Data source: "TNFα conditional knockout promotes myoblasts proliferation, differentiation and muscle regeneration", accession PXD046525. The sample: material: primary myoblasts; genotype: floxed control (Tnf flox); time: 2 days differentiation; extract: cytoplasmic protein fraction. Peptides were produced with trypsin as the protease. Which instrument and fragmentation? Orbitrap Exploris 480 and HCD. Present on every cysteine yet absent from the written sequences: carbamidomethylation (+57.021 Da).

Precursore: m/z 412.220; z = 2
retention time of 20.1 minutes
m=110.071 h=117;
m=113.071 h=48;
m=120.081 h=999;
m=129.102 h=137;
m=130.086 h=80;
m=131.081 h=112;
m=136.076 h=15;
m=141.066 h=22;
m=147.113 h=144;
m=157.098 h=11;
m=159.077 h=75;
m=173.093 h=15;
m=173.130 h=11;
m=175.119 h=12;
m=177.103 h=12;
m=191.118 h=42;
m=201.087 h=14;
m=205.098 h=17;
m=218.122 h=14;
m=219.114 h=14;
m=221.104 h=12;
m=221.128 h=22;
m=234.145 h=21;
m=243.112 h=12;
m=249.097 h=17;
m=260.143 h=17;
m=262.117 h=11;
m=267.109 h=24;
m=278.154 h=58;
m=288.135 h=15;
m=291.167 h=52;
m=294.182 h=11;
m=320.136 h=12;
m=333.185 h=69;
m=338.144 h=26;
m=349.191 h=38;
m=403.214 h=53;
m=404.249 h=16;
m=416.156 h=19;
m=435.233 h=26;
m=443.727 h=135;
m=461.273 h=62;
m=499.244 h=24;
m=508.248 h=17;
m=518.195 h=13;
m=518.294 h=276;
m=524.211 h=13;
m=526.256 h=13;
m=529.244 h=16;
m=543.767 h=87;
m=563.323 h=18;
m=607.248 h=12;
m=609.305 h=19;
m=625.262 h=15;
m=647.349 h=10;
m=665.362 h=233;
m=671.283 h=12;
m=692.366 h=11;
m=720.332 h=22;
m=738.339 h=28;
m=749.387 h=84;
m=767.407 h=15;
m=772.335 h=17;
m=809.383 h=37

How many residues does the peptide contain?
9 residues.

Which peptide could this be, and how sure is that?
  GTFGGLGSK (confident, 99%)

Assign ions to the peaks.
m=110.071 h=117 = ?;
m=113.071 h=48 = ?;
m=120.081 h=999 = imm F;
m=129.102 h=137 = y1-H2O;
m=130.086 h=80 = y1-NH3;
m=131.081 h=112 = a2;
m=136.076 h=15 = ?;
m=141.066 h=22 = b2-H2O;
m=147.113 h=144 = y1;
m=157.098 h=11 = ?;
m=159.077 h=75 = b2;
m=173.093 h=15 = ?;
m=173.130 h=11 = ?;
m=175.119 h=12 = ?;
m=177.103 h=12 = int. FG-CO;
m=191.118 h=42 = ?;
m=201.087 h=14 = ?;
m=205.098 h=17 = int. FG;
m=218.122 h=14 = ?;
m=219.114 h=14 = ?;
m=221.104 h=12 = ?;
m=221.128 h=22 = ?;
m=234.145 h=21 = y2;
m=243.112 h=12 = ?;
m=249.097 h=17 = ?;
m=260.143 h=17 = ?;
m=262.117 h=11 = int. FGG;
m=267.109 h=24 = ?;
m=278.154 h=58 = a3;
m=288.135 h=15 = b3-H2O;
m=291.167 h=52 = y3;
m=294.182 h=11 = ?;
m=320.136 h=12 = ?;
m=333.185 h=69 = y7++;
m=338.144 h=26 = ?;
m=349.191 h=38 = ?;
m=403.214 h=53 = precursor-H2O++;
m=404.249 h=16 = y4;
m=416.156 h=19 = ?;
m=435.233 h=26 = ?;
m=443.727 h=135 = ?;
m=461.273 h=62 = y5;
m=499.244 h=24 = ?;
m=508.248 h=17 = ?;
m=518.195 h=13 = ?;
m=518.294 h=276 = y6;
m=524.211 h=13 = ?;
m=526.256 h=13 = ?;
m=529.244 h=16 = ?;
m=543.767 h=87 = ?;
m=563.323 h=18 = ?;
m=607.248 h=12 = ?;
m=609.305 h=19 = ?;
m=625.262 h=15 = ?;
m=647.349 h=10 = y7-H2O;
m=665.362 h=233 = y7;
m=671.283 h=12 = ?;
m=692.366 h=11 = ?;
m=720.332 h=22 = ?;
m=738.339 h=28 = ?;
m=749.387 h=84 = y8-NH3;
m=767.407 h=15 = ?;
m=772.335 h=17 = ?;
m=809.383 h=37 = ?